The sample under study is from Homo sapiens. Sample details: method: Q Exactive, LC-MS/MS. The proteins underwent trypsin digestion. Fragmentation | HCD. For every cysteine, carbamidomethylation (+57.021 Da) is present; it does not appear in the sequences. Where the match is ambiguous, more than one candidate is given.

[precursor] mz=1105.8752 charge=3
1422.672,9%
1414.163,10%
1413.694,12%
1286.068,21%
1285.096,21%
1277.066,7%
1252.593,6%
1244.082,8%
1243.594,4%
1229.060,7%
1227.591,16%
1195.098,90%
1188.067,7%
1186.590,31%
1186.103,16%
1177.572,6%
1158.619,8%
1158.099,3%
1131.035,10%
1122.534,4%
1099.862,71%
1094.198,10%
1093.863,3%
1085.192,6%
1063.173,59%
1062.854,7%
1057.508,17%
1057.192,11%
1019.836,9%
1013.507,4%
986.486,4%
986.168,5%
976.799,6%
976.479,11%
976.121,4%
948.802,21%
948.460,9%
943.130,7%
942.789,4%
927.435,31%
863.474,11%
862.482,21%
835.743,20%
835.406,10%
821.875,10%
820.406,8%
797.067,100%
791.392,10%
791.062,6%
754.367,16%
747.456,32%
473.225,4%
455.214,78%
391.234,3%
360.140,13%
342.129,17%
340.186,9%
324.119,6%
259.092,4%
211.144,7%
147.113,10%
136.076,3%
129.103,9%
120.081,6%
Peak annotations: 120.081 is imm. F, 129.103 is y1-H2O, 147.113 is y1, 211.144 is internal LP, 259.092 is b2, 340.186 is internal PLE, 342.129 is b3-H2O, 360.140 is b3, 391.234 is y3, 455.214 is b4-H2O, 473.225 is b4, 747.456 is y6, 862.482 is y7, 927.435 is b8, 986.168 is y26(3+), 1062.854 is y28(3+), 1099.862 is parent-H2O(3+), 1186.103 is y21-H2O(2+), 1186.590 is y21-NH3(2+), 1195.098 is y21(2+), 1227.591 is b22(2+), 1243.594 is y22-H2O(2+), 1244.082 is y22-NH3(2+), 1252.593 is y22(2+), 1285.096 is b23(2+), 1413.694 is y25-NH3(2+)
ID: EETLPLEDGWWGPGTRSAAREDDSIRPFK (very likely)
Elemental formula: C146H219N41O48
Mass error: +2.5 ppm
Explained intensity: 53%
Protein: Epoxide hydrolase 1 (EPHX1, P07099)
Species: Homo sapiens
Measured neutral mass: 3314.604 Da
Residues whose order the peaks leave open: P5-E7, G9-D22, S24-R26, P27-F28